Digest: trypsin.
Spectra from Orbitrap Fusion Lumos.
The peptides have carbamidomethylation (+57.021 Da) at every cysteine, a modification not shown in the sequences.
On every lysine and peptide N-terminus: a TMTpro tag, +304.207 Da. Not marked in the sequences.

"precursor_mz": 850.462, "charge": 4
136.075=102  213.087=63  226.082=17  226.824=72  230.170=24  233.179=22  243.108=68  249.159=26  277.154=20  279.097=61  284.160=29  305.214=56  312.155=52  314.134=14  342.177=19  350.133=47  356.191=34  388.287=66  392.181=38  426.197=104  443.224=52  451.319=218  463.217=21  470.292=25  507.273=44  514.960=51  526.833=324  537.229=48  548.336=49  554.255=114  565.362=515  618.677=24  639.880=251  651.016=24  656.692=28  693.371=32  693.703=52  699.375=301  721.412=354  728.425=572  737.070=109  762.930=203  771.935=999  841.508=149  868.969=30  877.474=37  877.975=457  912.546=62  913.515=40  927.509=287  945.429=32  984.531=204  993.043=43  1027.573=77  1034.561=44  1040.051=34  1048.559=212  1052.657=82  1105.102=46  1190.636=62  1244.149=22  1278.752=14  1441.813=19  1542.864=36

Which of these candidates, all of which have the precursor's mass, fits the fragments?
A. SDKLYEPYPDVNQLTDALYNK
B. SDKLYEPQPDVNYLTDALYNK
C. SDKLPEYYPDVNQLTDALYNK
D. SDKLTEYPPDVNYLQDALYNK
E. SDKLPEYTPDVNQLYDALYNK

Answer: E
Compare the matched b and y ions: 13 for A, 13 for B, 15 for C, 16 for D and 23 for E.

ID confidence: 99%
Ions assigned: imm. Y (136.075); int. PD (213.087); int. NQ (243.108); int. LY-CO (249.159); int. LY (277.154); int. YD (279.097); whole tag (305.214); int. PDV (312.155); int. TPD (314.134); int. VNQ (342.177); int. YDA (350.133); int. NQL (356.191); int. LYD (392.181); int. PDVN (426.197); y1 (451.319); int. LYDA (463.217); b3^2 (470.292); b2 (507.273); b4^2 (526.833); y2-NH3 (548.336); int. PDVNQ (554.255); y2 (565.362); b6^2 (639.880); b7^2 (721.412); y3 (728.425); b8-H2O^2 (762.930); b8^2 (771.935); y4 (841.508); b10-H2O^2 (868.969); b10^2 (877.975); y5 (912.546); b11^2 (927.509); b12^2 (984.531); y6 (1027.573); b13-NH3^2 (1040.051); b13^2 (1048.559); b4 (1052.657); b14^2 (1105.102); y7 (1190.636); b16^2 (1244.149); b6 (1278.752); b7 (1441.813); b8 (1542.864)